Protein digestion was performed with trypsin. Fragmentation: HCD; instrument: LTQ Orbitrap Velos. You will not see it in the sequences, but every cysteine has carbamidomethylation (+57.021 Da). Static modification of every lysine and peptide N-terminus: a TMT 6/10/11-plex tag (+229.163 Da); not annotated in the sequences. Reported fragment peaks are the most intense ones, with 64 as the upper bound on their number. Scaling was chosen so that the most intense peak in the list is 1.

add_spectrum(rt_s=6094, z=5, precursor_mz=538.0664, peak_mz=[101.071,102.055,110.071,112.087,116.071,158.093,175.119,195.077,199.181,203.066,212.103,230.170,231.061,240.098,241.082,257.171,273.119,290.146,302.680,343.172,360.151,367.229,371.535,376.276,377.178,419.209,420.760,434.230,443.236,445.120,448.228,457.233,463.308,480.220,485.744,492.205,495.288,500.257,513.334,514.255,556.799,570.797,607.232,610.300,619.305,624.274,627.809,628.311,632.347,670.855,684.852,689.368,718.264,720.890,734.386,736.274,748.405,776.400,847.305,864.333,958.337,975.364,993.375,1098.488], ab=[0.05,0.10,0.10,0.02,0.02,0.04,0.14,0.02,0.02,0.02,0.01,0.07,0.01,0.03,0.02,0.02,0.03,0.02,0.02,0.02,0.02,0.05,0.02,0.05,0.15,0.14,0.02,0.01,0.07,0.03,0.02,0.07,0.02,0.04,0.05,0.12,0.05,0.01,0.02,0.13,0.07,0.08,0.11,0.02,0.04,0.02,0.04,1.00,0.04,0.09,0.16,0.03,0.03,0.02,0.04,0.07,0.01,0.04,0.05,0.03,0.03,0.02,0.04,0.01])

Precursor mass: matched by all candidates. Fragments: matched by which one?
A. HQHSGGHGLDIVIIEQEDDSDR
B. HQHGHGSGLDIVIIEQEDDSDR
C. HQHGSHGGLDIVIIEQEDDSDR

Answer C: HQHGSHGGLDIVIIEQEDDSDR.

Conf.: 0.99
Peak annotations:
mz,ion
175.119,y1+ +R
290.146,y2+ +D
377.178,y3+ +S
492.205,y4+ +D
607.232,y5+ +D
736.274,y6+ +E
864.333,y7+ +Q
993.375,y8+ +E
367.229,b1+ +H
495.288,b2+ +Q
632.347,b3+ +H
689.368,b4+ +G
776.400,b5+ +S
457.233,b6++ +H
485.744,b7++ +G
514.255,b8++ +G
343.172,b8+++
570.797,b9++ +L
628.311,b10++ +D
419.209,b10+++
684.852,b11++ +I
734.386,b12++ +V
158.093,y1-NH3+
273.119,y2-NH3+
360.151,y3-NH3+
718.264,y6-H2O+
847.305,y7-NH3+
975.364,y8-H2O+
448.228,b6-H2O++
619.305,b10-H2O++
748.405,a5+
203.066,int DS
231.061,int DD
101.071,Imm-Q
102.055,Imm-E
110.071,Imm-H
112.087,Imm-R-NH3
230.170,tag ion